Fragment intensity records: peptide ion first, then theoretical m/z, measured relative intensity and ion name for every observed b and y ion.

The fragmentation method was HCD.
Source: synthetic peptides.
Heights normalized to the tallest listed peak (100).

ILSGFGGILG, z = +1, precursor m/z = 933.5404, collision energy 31
(189.123,17) y2
(227.175,30) b2
(302.207,21) y3
(314.207,17) b3
(371.229,18) b4
(416.250,34) y5
(518.297,20) b5
(563.319,18) y6
(575.319,15) b6
(620.340,20) y7
(632.340,100) b7
(707.372,34) y8
(745.424,29) b8

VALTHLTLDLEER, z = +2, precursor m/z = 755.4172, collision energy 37
(171.113,35) b2
(175.119,37) y1
(284.197,12) b3
(304.162,42) y2
(385.245,6) b4
(433.204,4) y3
(522.303,12) b5
(546.288,53) y4
(563.299,14) y9(2+)
(613.822,5) y10(2+)
(635.388,7) b6
(661.315,16) y5
(705.883,4) y12(2+)
(774.399,23) y6
(875.447,100) y7
(964.546,4) b9
(988.531,92) y8
(1077.630,3) b10
(1125.590,39) y9
(1226.638,23) y10
(1339.722,3) y11

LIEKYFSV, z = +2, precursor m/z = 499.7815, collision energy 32
(118.086,26) y1
(205.118,42) y2
(227.175,39) b2
(352.187,5) y3
(356.218,5) b3
(443.239,3) y7(2+)
(484.313,4) b4
(515.250,9) y4
(643.345,27) y5
(647.376,11) b5
(772.388,100) y6
(794.445,8) b6
(881.477,7) b7
(885.472,25) y7

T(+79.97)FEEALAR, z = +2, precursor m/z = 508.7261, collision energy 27
(175.119,7) y1
(246.156,13) y2
(329.090,3) b2
(344.685,2) y6(2+)
(359.240,14) y3
(418.219,27) y7(2+)
(430.277,32) y4
(458.132,2) b3
(559.320,100) y5
(688.362,93) y6
(835.431,64) y7

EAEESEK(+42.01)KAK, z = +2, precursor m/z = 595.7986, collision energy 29
(147.113,35) y1
(201.087,48) b2
(218.150,33) y2
(330.130,12) b3
(346.245,32) y3
(366.716,9) y6(2+)
(431.237,14) y7(2+)
(459.172,8) b4
(495.759,71) y8(2+)
(516.350,31) y4
(531.277,72) y9(2+)
(645.393,23) y5
(732.425,100) y6
(861.468,87) y7
(990.510,63) y8
(1044.484,25) b9

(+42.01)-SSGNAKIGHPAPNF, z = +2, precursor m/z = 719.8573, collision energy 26
(274.103,2) b3
(280.129,6) y2
(377.182,100) y3
(388.146,5) b4
(447.725,6) b9(2+)
(448.219,5) y4
(459.183,11) b5
(496.251,2) b10(2+)
(526.288,3) y10(2+)
(531.770,13) b11(2+)
(545.272,26) y5
(580.296,1) b12(2+)
(583.309,1) y11(2+)
(587.278,1) b6
(611.820,3) y12(2+)
(637.318,11) b13(2+)
(655.336,7) y13(2+)
(682.331,4) y6
(700.362,10) b7
(739.352,9) y7
(757.384,4) b8
(852.436,10) y8
(894.443,38) b9
(980.531,9) y9
(991.496,3) b10
(1051.568,4) y10
(1062.533,62) b11
(1165.611,1) y11

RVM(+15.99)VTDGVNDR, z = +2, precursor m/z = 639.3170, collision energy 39
(175.119,100) y1
(256.177,5) b2
(290.146,5) y2
(403.212,2) b3
(404.189,3) y3
(502.281,2) b4
(503.257,1) y4
(560.279,78) y5
(603.328,1) b5
(675.306,8) y6
(718.355,8) b6
(775.377,5) b7
(776.353,8) y7
(874.445,3) b8
(875.422,5) y8
(1103.515,2) b10

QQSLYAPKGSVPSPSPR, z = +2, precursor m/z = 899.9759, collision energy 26
(257.124,14) b2
(344.156,7) b3
(456.257,10) y4
(457.241,10) b4
(620.304,10) b5
(640.341,41) y6
(671.859,3) y13(2+)
(691.341,17) b6
(771.917,24) y15(2+)
(835.947,3) y16(2+)
(883.463,21) y9
(1108.611,100) y11
(1159.611,10) b11
(1179.648,45) y12
(1342.711,24) y13
(1343.695,14) b13
(1542.828,10) y15

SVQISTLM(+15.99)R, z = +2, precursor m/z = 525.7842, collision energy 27
(175.119,9) y1
(187.108,43) b2
(312.163,8) y5(2+)
(315.166,74) b3
(322.154,10) y2
(368.705,2) y6(2+)
(428.250,13) b4
(432.734,27) y7(2+)
(435.238,21) y3
(482.268,1) y8(2+)
(515.282,6) b5
(536.286,45) y4
(623.318,100) y5
(736.402,66) y6
(864.461,62) y7

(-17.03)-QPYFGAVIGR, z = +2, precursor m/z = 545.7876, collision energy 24
(175.119,6) y1
(209.092,14) b2
(232.140,38) y2
(345.224,38) y3
(360.214,8) y7(2+)
(372.155,8) b3
(441.745,17) y8(2+)
(444.293,38) y4
(515.330,20) y5
(519.224,10) b4
(572.352,100) y6
(576.245,28) b5
(647.282,22) b6
(719.420,26) y7
(746.351,13) b7
(882.483,15) y8

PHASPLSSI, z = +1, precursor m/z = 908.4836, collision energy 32
(235.119,100) b2
(306.156,29) b3
(393.188,61) b4
(490.241,7) b5
(516.303,56) y5
(603.335,37) y6
(674.372,3) y7
(690.357,13) b7
(777.389,11) b8
(811.431,21) y8

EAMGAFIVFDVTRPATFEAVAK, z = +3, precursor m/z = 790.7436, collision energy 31
(147.113,27) y1
(201.087,61) b2
(218.150,58) y2
(317.218,18) y3
(332.127,5) b3
(388.255,20) y4
(389.149,7) b4
(460.186,8) b5
(517.298,5) y5
(545.306,3) y10(2+)
(595.830,4) y11(2+)
(607.254,5) b6
(645.364,20) y12(2+)
(664.366,3) y6
(702.878,12) y13(2+)
(720.339,1) b7
(765.414,2) y7
(776.412,62) y14(2+)
(803.408,3) b15(2+)
(819.407,1) b8
(825.946,100) y15(2+)
(882.488,81) y16(2+)
(933.504,18) y9
(956.022,79) y17(2+)
(991.541,22) y18(2+)
(1020.052,54) y19(2+)
(1085.572,19) y20(2+)
(1121.090,2) y21(2+)
(1190.653,5) y11
(1289.721,4) y12
(1404.748,5) y13
(1551.817,9) y14
(1650.885,6) y15

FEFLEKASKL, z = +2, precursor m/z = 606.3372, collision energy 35
(132.102,6) y1
(260.197,12) y2
(277.118,100) b2
(347.229,8) y3
(394.747,3) y7(2+)
(418.266,13) y4
(424.187,23) b3
(468.282,17) y8(2+)
(532.803,5) y9(2+)
(537.271,2) b4
(546.361,23) y5
(666.313,2) b5
(675.404,38) y6
(788.488,31) y7
(865.445,5) b7
(935.556,48) y8
(952.477,2) b8
(1064.599,8) y9